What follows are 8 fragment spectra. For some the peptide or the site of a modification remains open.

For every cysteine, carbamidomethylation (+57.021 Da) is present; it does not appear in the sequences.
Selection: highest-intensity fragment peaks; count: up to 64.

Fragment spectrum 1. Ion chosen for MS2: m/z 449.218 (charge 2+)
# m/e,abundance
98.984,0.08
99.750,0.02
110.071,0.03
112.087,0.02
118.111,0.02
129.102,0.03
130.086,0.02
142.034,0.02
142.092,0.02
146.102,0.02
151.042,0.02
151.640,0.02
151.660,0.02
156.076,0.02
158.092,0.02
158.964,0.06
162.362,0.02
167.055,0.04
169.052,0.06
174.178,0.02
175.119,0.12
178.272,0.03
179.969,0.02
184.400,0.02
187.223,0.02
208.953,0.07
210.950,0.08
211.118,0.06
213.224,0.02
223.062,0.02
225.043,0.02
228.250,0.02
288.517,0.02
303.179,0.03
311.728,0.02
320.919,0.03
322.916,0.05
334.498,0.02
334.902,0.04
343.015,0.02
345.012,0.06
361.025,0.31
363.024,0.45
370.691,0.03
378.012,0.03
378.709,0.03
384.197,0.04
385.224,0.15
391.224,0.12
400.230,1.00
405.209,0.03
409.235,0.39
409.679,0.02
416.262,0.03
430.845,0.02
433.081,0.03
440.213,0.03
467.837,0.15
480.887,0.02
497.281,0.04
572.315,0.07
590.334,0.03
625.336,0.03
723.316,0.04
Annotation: 175.119 = y1 +R; 303.179 = y2 +Q; 416.262 = y3 +L; 723.316 = b6; 158.092 = y1-17; 572.315 = y5-98; 211.118 = b2-17; 384.197 = b4-98; 497.281 = b5-98; 625.336 = b6-98; 400.230 = parent-98^2; 440.213 = parent-18^2; 112.087 = R-17 immonium
Proposed sequence: ARS[Phospho]SLQR (very likely, 85%) or ARSS[Phospho]LQR (long shot, 15%)
These differ only in where the modification sits.
Modifications: phosphorylation on S3

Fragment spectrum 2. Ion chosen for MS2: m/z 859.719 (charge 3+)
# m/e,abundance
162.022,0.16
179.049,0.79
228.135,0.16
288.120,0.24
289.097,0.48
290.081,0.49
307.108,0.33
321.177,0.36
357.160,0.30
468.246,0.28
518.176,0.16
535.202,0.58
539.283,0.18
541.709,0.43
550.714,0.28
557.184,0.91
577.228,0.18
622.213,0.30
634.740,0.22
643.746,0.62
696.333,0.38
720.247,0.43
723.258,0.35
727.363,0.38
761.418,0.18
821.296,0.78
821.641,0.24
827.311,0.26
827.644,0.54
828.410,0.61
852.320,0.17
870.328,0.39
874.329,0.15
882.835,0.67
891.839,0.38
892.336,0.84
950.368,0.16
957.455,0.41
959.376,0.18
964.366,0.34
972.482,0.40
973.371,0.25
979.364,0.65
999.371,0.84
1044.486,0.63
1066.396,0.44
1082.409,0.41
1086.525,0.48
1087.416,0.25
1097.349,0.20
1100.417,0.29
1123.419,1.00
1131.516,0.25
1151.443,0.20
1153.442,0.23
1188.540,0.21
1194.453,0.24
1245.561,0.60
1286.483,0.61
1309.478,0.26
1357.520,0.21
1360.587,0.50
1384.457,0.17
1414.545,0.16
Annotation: 321.177 = y3 +SSK; 468.246 = y4 +F; 539.283 = y5 +A; 727.363 = y7 +ST; 828.410 = y8 +T; 957.455 = y9 +E; 1044.486 = y10 +S; 1131.516 = y11 +S; 1188.540 = y12 +G; 1245.561 = y13 +G; 1360.587 = y14 +D; 696.333 = b6; 972.482 = b8 +YL; 1086.525 = b9 +N; 761.418 = b7-98
Proposed sequence: KTTT[Phospho]LAYLNMDGGSSETSTAFSSK (toss-up, 40%) or KT[Phospho]TTLAYLNMDGGSSETSTAFSSK (long shot, 35%) or KTT[Phospho]TLAYLNMDGGSSETSTAFSSK (long shot, 25%)
These differ only in where the modification sits.

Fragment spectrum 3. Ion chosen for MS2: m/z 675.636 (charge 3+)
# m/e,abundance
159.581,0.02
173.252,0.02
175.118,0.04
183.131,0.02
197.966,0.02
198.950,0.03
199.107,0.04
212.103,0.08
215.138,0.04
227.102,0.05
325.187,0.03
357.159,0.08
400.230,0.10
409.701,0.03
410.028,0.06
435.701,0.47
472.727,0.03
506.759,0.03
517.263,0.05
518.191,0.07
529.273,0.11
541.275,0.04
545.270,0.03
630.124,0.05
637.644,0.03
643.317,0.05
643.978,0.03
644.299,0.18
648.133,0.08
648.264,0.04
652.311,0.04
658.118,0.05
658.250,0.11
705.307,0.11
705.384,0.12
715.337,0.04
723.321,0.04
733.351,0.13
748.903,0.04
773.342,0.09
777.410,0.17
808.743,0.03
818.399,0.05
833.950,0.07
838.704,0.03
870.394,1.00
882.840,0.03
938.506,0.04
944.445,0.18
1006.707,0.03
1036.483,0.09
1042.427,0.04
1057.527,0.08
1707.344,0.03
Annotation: 175.118 = y1 +R; 400.230 = y3 +PQ; 529.273 = y4 +E; 644.299 = y5 +D; 773.342 = y6 +E; 870.394 = y7 +P; 435.701 = y7^2; 517.263 = b5; 1042.427 = b9; 733.351 = b7-98; 944.445 = b9-98; 1057.527 = b10-98; 199.107 = int(PE-28); 212.103 = int(PN); 227.102 = int(PE); 325.187 = int(PNI)
Proposed sequence: TSSQLS[Phospho]FPNIPEDEPQR (very likely, 90%)
Modifications: phosphorylation on S6

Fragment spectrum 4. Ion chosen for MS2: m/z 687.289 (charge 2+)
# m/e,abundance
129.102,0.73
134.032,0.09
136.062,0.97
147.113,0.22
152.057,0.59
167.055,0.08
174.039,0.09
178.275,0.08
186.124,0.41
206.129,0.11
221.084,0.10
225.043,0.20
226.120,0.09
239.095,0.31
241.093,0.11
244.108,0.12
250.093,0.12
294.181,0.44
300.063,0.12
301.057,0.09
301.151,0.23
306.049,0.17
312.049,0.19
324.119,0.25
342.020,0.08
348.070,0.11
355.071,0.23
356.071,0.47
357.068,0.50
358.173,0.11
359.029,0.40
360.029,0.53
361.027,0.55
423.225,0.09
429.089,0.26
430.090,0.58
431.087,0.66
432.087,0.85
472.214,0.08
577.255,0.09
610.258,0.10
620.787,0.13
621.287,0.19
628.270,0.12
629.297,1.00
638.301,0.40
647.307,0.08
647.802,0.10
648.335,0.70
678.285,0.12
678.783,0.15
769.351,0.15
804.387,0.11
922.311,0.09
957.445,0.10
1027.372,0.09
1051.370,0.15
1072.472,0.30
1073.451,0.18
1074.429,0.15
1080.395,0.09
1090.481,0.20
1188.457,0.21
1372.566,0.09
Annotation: 147.113 = y1 +K; 294.181 = y2 +F; 423.225 = y3 +E; 648.335 = y5 +PQ; 1188.457 = y10; 186.124 = b2 +GK; 301.151 = b3 +D; 358.173 = b4 +G; 472.214 = b5 +N; 1080.395 = b10; 129.102 = y1-18; 804.387 = y7-98; 1090.481 = y10-98; 628.270 = b7-98; 638.301 = parent-98^2; 678.285 = parent-18^2; 678.783 = parent-17^2
Proposed sequence: GKDGNSS[Phospho]PQEFK (likely, 65%) or GKDGNS[Phospho]SPQEFK (long shot, 30%)
These differ only in where the modification sits.

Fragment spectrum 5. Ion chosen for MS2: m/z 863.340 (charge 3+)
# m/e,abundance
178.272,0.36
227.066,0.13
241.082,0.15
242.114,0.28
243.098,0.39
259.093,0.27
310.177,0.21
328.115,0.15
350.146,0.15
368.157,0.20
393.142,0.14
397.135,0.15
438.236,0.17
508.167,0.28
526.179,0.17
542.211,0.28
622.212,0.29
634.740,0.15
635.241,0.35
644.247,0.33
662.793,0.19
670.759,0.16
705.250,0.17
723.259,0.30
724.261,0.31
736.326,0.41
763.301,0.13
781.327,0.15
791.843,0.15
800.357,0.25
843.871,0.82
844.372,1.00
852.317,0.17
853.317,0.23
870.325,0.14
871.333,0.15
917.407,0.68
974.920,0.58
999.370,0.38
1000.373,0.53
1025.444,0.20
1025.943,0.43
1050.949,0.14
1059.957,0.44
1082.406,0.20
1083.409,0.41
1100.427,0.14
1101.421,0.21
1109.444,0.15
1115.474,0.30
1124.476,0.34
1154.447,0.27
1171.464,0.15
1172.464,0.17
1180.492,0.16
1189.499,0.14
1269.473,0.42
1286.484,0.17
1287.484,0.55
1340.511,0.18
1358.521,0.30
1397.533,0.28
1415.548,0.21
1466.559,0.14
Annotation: 310.177 = y2 +YK; 438.236 = y3 +Q; 662.793 = y10^2; 736.326 = y11^2 +F; 800.357 = y12^2 +Q; 843.871 = y13^2 +S; 917.407 = y14^2 +F; 974.920 = y15^2 +D; 1025.444 = y16^2 +T; 243.098 = b2 +[Acetyl]-AE; 791.843 = y12-17^2; 1059.957 = y17-98^2; 1100.427 = y17-17^2; 1124.476 = y18-98^2; 542.211 = b5-98; 1172.464 = b19-98^2; 844.372 = y13^2 isotope; 1025.943 = y16^2 isotope
Proposed sequence: [Acetyl]-AEES[Phospho]TDFSQFEEERNNDQYK (very likely, 95%) or [Acetyl]-AEEST[Phospho]DFSQFEEERNNDQYK (long shot, 5%)
These differ only in where the modification sits.
Modifications: acetylation on the N-terminus and phosphorylation on S4

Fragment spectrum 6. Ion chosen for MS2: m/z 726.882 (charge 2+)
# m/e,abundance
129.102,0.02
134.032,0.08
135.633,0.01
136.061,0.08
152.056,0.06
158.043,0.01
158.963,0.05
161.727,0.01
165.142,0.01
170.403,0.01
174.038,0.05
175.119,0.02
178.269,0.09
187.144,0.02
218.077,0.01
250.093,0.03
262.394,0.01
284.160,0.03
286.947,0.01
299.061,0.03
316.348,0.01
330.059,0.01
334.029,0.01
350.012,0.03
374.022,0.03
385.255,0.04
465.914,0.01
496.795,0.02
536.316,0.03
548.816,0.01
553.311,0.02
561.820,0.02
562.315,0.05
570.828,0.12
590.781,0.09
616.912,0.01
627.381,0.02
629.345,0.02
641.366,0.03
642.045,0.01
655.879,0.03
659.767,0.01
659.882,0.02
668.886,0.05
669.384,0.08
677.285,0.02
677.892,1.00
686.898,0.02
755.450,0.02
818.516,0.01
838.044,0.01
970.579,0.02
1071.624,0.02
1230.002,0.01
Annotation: 175.119 = y1 +R; 385.255 = y3 +PI; 755.450 = y6 +QNK; 970.579 = y8 +SK; 1071.624 = y9 +T; 536.316 = y9^2; 570.828 = y10-98^2; 284.160 = b3-98; 187.144 = a2; 677.892 = parent-98^2
Proposed sequence: TLS[Phospho]TSKQNKPIR (very likely, 90%) or T[Phospho]LSTSKQNKPIR (long shot, 5%)
These differ only in where the modification sits.
Modifications: phosphorylation on S3

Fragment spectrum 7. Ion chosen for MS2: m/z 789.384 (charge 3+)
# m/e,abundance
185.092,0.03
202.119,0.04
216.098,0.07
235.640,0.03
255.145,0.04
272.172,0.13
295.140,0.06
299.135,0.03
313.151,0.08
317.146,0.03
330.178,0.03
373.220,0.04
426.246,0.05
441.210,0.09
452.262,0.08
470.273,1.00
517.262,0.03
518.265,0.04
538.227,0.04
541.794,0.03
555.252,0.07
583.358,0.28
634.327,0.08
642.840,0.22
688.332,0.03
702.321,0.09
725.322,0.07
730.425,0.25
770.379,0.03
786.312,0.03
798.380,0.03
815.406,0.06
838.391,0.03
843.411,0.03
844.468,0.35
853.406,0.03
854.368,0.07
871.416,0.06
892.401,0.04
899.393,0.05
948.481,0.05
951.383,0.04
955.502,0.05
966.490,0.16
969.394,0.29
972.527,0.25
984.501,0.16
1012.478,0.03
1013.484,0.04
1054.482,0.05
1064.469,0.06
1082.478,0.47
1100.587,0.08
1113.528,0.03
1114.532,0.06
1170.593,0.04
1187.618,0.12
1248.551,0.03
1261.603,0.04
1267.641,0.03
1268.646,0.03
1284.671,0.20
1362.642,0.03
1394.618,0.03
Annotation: 272.172 = y2 +PR; 373.220 = y3 +T; 470.273 = y4 +P; 235.640 = y4^2; 583.358 = y5 +I; 730.425 = y6 +F; 844.468 = y7 +N; 972.527 = y8 +Q; 1100.587 = y9 +Q; 1187.618 = y10 +S; 1284.671 = y11 +P; 642.840 = y11^2; 725.322 = b6; 854.368 = b7 +E; 969.394 = b8 +D; 1082.478 = b9 +L; 1394.618 = b12 +PSQ; 892.401 = b15^2 +QNF; 255.145 = y2-17; 452.262 = y4-18; 955.502 = y8-17; 541.794 = y9-18^2; 1170.593 = y10-17; 1267.641 = y11-17; 634.327 = y11-17^2; 871.416 = b8-98; 951.383 = b8-18; 984.501 = b9-98; 1064.469 = b9-18; 1248.551 = b11-18; 843.411 = b15-98^2; 948.481 = b17-98^2; 1054.482 = a9; 185.092 = int(PS); 216.098 = int(SQ); 295.140 = int(PSQ-18); 299.135 = int(TSQ-18); 313.151 = int(PSQ); 317.146 = int(TSQ); 441.210 = int(PSQQ); 555.252 = int(PSQQN); 702.321 = int(PSQQNF); 1268.646 = y11-17 isotope
Proposed sequence: KTSQS[Phospho]LEDLPSQQNFIPTPR (toss-up, 40%) or KTS[Phospho]QSLEDLPSQQNFIPTPR (long shot, 35%) or KT[Phospho]SQSLEDLPSQQNFIPTPR (long shot, 20%)
These differ only in where the modification sits.

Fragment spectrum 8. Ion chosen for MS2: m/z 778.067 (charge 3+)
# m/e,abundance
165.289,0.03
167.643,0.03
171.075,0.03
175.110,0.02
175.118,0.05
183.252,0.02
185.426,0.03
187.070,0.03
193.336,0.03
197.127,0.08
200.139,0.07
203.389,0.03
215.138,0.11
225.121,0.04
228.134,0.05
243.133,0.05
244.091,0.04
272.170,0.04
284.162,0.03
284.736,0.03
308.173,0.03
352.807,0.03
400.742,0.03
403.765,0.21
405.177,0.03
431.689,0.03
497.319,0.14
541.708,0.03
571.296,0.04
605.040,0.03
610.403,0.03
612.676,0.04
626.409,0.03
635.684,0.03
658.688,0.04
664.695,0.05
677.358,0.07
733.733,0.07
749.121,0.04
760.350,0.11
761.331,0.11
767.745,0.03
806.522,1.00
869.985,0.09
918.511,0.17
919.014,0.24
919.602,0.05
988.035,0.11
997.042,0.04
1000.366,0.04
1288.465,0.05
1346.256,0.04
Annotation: nothing assigned
Proposed sequence: unassigned

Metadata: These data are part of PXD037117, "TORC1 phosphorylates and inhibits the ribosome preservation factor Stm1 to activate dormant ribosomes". The study covers Saccharomyces cerevisiae and Homo sapiens. MS instrument: Orbitrap Fusion Lumos.